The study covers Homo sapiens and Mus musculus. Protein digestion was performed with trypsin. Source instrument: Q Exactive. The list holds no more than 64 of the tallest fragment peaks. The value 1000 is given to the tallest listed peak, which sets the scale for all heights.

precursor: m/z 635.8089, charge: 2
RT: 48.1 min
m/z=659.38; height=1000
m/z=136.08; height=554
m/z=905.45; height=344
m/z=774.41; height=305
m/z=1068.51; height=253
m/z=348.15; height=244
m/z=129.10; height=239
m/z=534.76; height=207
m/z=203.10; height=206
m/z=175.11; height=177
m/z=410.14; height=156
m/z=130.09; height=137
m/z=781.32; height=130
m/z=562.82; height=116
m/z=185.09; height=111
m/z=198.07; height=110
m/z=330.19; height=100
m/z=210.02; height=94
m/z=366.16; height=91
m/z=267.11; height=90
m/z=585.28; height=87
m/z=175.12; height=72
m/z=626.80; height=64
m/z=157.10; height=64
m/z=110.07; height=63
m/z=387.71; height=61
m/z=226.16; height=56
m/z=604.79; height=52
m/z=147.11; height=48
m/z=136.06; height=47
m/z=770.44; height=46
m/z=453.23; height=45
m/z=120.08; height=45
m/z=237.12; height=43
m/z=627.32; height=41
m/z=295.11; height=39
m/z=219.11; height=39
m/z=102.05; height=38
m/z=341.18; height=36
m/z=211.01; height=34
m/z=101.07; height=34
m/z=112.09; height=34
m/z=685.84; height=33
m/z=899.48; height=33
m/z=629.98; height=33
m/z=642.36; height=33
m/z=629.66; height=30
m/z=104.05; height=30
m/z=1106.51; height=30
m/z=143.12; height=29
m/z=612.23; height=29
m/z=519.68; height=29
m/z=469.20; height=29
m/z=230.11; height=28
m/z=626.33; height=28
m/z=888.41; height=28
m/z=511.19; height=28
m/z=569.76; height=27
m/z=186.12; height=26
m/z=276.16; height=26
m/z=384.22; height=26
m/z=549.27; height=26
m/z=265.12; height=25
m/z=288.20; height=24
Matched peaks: y1 at 175.12; y2 at 276.16; y6 at 659.38; y6(2+) at 330.19; y7 at 774.41; y7(2+) at 387.71; y8 at 905.45; y8(2+) at 453.23; y9 at 1068.51; y9(2+) at 534.76; y10(2+) at 585.28; b2 at 203.10; b3 at 366.16; b5 at 612.23; y6-NH3 at 642.36; b2-H2O at 185.09; b3-H2O at 348.15; a2 at 175.11; precursor-H2O(2+) at 626.80; int GK at 186.12; int TY-CO at 237.12; int TY at 265.12; int YM-CO at 267.11; int YM at 295.11; int PTGK at 384.22; int YMD at 410.14; int TYMD at 511.19; immonium M at 104.05; immonium R-NH3 at 112.09; immonium Y at 136.08
Call: TTYMDPTGKTR
Chance of being right: 0.99
Modifications: none
Share of listed intensity explained: 71%
Cleavages seen: 7 of 10
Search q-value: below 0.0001
Residues whose order the peaks leave open: P6-K9